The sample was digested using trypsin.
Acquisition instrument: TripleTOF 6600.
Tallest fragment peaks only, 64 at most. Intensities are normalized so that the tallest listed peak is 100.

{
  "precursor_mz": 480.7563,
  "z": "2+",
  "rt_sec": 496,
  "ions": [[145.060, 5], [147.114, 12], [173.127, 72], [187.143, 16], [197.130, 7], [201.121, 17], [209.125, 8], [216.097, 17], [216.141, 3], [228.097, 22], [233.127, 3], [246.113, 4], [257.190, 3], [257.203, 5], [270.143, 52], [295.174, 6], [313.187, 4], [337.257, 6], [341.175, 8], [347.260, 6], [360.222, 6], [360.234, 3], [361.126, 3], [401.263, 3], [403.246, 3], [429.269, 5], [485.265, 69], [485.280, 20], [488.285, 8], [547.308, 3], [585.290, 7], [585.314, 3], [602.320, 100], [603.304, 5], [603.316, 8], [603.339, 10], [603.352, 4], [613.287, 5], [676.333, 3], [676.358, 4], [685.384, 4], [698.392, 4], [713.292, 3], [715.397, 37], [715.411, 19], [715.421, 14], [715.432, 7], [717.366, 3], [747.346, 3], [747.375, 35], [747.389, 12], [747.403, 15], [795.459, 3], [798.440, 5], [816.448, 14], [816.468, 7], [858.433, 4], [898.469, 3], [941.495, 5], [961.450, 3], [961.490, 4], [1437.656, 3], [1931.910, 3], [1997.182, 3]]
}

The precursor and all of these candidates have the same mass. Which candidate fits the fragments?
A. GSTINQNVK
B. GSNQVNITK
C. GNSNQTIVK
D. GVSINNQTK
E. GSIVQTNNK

Selected: A, GSTINQNVK.

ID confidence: 99%
Marked peaks: 145.06 (b2), 147.11 (y1), 228.10 (b3-18), 246.11 (b3), 360.22 (y3), 488.29 (y4), 585.29 (y5-17), 602.32 (y5), 698.39 (y6-17), 715.41 (y6), 798.44 (y7-18), 816.45 (y7)